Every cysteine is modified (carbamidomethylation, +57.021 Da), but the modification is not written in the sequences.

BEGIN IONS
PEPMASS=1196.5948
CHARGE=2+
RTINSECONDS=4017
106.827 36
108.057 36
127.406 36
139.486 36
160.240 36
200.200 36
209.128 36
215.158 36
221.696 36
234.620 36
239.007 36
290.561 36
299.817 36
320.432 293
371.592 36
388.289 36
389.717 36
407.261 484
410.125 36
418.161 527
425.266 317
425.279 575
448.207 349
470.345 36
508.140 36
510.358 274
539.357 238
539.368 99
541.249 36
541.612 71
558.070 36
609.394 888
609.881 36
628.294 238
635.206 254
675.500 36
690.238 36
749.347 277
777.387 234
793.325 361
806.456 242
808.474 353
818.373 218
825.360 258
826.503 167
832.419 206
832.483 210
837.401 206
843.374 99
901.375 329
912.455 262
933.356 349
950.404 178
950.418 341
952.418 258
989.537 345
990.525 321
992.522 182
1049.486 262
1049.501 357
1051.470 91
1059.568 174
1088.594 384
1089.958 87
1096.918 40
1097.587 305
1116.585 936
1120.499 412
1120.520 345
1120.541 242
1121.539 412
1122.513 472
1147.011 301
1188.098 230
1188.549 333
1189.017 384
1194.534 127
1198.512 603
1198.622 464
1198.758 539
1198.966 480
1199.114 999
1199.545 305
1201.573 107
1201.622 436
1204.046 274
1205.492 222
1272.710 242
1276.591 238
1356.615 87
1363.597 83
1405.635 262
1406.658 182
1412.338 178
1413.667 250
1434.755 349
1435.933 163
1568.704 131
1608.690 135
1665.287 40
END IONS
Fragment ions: 448.207 is y_4, 950.404 is y_8, 1049.486 is y_9 +V, 1120.499 is y_10 +A, 1276.591 is y_12 +GV, 1405.635 is y_13 +E, 1568.704 is y_14 +Y, 425.279 is b_4, 609.394 is b_6 +LA, 1116.585 is b_11, 933.356 is y_8-NH3, 1201.573 is y_11-H2O, 407.261 is b_4-H2O, 1088.594 is a_11, 1188.098 is precursor-NH3++
Likeliest peptide: LPLTLAGASYEGVAVNDCIESGR
Match probability: 90%
PTMs: only the fixed ones; Elemental formula: C102H166N28O36S; Calculated monoisotopic mass: 2391.1740 Da; Explained intensity: 25%; Bond coverage: 9 of 22; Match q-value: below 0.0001; Protein match: Protoporphyrinogen oxidase (PPOX, P50336); Taxon: Homo sapiens; Neutral mass: 2391.175 Da

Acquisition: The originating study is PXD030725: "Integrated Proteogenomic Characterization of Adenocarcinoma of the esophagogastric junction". Sampled organism(s): Homo sapiens. Proteomic and phosphoproteomic profiling of esophagogastric junction adenocarcinoma tumors and paired normal adjacent tissues from patients. The design supports tumor versus normal adjacent tissue comparisons and comparison of proteomic subtypes among tumors. Experimental condition: material: esophagogastric junction tissue. The proteins underwent trypsin digestion. MS/MS acquired on autoflex.